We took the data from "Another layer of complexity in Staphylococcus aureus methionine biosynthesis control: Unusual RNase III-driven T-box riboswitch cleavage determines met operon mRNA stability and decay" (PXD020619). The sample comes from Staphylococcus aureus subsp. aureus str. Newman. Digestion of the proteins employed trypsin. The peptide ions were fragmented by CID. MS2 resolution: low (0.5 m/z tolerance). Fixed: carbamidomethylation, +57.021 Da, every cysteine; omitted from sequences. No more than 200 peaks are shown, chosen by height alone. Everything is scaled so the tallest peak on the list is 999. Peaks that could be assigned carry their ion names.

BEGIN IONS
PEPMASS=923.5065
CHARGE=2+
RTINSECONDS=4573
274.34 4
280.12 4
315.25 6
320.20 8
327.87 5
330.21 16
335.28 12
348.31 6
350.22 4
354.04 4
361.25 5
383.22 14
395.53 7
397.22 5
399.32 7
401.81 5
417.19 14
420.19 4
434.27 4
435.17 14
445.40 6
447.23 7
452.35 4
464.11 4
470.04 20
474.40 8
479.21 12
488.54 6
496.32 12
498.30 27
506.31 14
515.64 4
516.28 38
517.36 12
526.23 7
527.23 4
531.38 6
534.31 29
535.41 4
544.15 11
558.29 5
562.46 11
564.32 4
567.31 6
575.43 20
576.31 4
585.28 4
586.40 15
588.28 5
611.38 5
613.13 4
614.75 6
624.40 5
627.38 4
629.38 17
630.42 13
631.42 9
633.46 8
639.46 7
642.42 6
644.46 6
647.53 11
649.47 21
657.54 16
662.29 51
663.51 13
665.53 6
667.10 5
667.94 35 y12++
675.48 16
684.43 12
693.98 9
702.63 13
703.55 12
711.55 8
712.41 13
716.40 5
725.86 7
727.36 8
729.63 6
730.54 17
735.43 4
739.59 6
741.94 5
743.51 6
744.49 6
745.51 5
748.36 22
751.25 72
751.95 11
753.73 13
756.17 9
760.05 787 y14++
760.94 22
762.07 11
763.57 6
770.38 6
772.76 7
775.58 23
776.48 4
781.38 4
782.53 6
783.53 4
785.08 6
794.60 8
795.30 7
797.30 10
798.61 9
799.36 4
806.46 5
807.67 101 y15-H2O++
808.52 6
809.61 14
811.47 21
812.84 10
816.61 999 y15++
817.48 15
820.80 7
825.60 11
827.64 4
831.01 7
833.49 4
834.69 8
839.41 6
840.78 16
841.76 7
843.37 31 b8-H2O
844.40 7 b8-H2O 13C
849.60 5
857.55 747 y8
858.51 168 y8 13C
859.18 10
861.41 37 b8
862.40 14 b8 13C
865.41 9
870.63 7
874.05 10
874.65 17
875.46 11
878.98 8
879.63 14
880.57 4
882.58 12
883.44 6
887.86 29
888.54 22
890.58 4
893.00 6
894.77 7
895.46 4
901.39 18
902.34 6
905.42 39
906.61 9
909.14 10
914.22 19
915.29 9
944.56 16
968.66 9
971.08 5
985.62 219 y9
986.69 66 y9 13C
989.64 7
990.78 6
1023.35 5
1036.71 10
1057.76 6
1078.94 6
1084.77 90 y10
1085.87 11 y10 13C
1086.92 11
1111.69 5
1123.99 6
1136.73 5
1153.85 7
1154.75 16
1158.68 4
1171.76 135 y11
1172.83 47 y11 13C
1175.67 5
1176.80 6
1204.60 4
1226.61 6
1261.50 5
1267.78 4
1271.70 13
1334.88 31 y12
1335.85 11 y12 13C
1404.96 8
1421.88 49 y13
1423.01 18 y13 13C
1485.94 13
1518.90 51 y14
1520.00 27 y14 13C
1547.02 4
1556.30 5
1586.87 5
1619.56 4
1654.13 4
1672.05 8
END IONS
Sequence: VDIPSYSVKPGQTISVR, probability 99%
Modifications: none
Formula: C82H136N22O26
Monoisotopic mass: 1844.9996 Da
Share of listed intensity explained: 68%
Bond coverage: 8 of 16
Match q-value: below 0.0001
Protein: Small ribosomal subunit protein uS4 (rpsD, A6QHQ3)
Precursor neutral mass: 1844.998 Da
Order taken from the database: V1-D2, P10-R17